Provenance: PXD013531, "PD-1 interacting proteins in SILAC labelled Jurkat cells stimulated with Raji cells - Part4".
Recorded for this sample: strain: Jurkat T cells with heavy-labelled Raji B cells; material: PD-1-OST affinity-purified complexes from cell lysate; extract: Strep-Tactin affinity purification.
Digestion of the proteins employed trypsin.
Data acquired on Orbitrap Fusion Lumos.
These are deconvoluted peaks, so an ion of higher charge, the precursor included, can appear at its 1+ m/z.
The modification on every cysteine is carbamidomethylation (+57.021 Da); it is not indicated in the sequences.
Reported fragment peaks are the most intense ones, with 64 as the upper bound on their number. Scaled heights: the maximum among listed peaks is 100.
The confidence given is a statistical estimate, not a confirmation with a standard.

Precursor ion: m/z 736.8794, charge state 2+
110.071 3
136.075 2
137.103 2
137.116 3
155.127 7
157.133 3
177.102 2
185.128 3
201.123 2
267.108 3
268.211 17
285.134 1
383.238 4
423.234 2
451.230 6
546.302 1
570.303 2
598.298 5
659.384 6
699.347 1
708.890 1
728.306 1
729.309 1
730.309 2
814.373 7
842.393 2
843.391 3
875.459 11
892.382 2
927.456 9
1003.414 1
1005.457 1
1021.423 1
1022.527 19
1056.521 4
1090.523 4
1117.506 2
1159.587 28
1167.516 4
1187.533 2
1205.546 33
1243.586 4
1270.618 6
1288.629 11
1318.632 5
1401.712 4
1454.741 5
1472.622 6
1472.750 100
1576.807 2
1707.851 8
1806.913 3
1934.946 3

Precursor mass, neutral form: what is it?
In daltons, 1471.744, from (m/z − 1.00728) × 2.

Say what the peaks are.
- y7, 875.459
- y8 +F, 1022.527
- y9 +H, 1159.587
- y10 +E, 1288.629
- y11 +L, 1401.712
- b2 +AL, 185.128
- b4 +EH, 451.230
- b5 +F, 598.298
- b7 +PM[Oxidation], 842.393
- y10-H2O, 1270.618
- a2, 157.133
- a4, 423.234
- a5, 570.303
- parent, 1472.750
- imm H, 110.071

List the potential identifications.
ALEHFPM[Oxidation]LQKDK (98%)